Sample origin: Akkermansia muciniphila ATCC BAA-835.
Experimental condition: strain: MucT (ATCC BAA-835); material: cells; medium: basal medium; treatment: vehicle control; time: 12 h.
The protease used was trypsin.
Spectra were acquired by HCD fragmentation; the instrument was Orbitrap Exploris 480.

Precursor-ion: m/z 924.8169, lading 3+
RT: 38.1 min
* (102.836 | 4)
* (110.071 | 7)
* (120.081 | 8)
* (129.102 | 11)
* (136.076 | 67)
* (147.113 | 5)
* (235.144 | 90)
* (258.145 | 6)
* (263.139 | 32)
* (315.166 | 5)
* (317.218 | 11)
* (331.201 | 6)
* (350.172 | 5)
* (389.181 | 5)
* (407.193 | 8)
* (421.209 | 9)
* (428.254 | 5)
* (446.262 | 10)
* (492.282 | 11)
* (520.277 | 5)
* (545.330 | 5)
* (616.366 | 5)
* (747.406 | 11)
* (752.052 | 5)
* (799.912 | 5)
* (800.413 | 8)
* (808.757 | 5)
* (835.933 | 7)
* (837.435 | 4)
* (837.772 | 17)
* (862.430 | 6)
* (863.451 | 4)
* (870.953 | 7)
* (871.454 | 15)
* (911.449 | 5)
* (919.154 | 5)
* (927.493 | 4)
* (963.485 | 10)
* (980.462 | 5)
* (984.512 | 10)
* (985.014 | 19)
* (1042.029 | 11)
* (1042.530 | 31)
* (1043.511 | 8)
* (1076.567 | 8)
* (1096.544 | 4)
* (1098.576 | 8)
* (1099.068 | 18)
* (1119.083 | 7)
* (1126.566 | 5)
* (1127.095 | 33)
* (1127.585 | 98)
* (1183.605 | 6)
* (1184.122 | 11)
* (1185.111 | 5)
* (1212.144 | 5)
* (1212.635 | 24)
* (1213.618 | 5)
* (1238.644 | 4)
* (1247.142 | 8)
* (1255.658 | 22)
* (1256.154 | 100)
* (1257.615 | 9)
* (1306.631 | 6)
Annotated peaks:
m/z 147.113: y1
m/z 317.218: y3
m/z 446.262: y4
m/z 545.330: y5
m/z 616.366: y6
m/z 747.406: y7
m/z 862.430: y8
m/z 963.485: y9
m/z 1076.567: y10
m/z 799.912: y14^2
m/z 870.953: y16^2
m/z 927.493: y17^2
m/z 984.512: y18^2
m/z 1042.029: y19^2
m/z 1098.576: y20^2
m/z 1127.095: y21^2
m/z 1212.144: y23^2
m/z 1255.658: y24^2
m/z 837.435: y24^3
m/z 263.139: b2
m/z 350.172: b3
m/z 407.193: b4
m/z 520.277: b5
m/z 129.102: y1-18
m/z 428.254: y4-18
m/z 1247.142: y24-17^2
m/z 389.181: b4-18
m/z 235.144: a2
m/z 492.282: a5
m/z 258.145: int SGL
m/z 315.166: int SGLG
m/z 110.071: immonium H
m/z 136.076: immonium Y
m/z 800.413: y14^2 M+1
m/z 871.454: y16^2 M+1
m/z 985.014: y18^2 M+1
Assignment: YVSGLGLDNIAAHEQKLTDMAVEGLK (prob. 99%)
Modified residues: none | Chemical formula: C121H198N32O40S | Matched intensity: 54% | Backbone bonds with an ion: 19 of 25 | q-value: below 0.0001 | Observed mass: 2771.429 Da